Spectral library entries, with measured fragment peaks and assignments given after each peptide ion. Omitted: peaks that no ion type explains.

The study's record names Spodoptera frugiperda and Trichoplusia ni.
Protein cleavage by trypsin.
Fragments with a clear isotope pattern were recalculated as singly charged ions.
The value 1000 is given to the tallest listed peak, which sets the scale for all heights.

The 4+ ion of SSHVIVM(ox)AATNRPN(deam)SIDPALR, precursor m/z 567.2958
110.072, 119 = Imm-H
175.119, 190 = y(1)
228.650, 50 = y(4)^2
271.176, 28 = y(2)-17
294.120, 37 = b(3)-18
312.130, 162 = b(3)
359.240, 28 = y(3)
383.203, 36 = a(4)
411.198, 240 = b(4)
439.266, 46 = y(4)-17
456.293, 1000 = y(4)
524.283, 209 = b(5)
571.318, 31 = y(5)
595.355, 58 = a(6)
623.351, 202 = b(6)
706.389, 133 = b(7)-64
770.387, 87 = b(7)
771.437, 169 = y(7)
777.430, 29 = b(8)-64
841.428, 51 = b(8)
983.508, 37 = y(9)
1253.662, 41 = y(11)
1354.706, 203 = y(12)
1478.771, 32 = y(14)-18
1496.782, 153 = y(14)
Reliability: 85%
Also possible: SSHVIVM(ox)AATN(deam)RPNSIDPALR: 10%

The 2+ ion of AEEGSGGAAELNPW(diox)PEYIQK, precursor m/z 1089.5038
129.102, 86 = y(1)-18
130.087, 69 = y(1)-17
136.076, 112 = Imm-Y
147.113, 130 = y(1)
173.092, 157 = a(2)
186.088, 89 = int GGA
201.087, 333 = b(2)
257.162, 147 = y(2)-18
258.145, 270 = y(2)-17
275.171, 179 = y(2)
388.256, 212 = y(3)
390.166, 346 = int PEY
503.251, 168 = int PEYI
542.222, 191 = int PW(diox)PE
551.318, 285 = y(4)
570.215, 125 = b(7)-18
631.307, 144 = int PEYIQ
641.253, 201 = b(8)-18
659.259, 124 = b(8)
705.287, 245 = int PW(diox)PEY
712.286, 81 = b(9)-18
777.414, 914 = y(6)
818.370, 189 = int PW(diox)PEYI
841.327, 56 = b(10)-18
978.450, 116 = y(7)-17
995.484, 58 = y(7)
1092.537, 1000 = y(8)
1189.555, 48 = y(9)-17
1206.578, 341 = y(9)
1319.671, 154 = y(10)
1448.699, 123 = y(11)
1519.738, 168 = y(12)
Reliability: 90%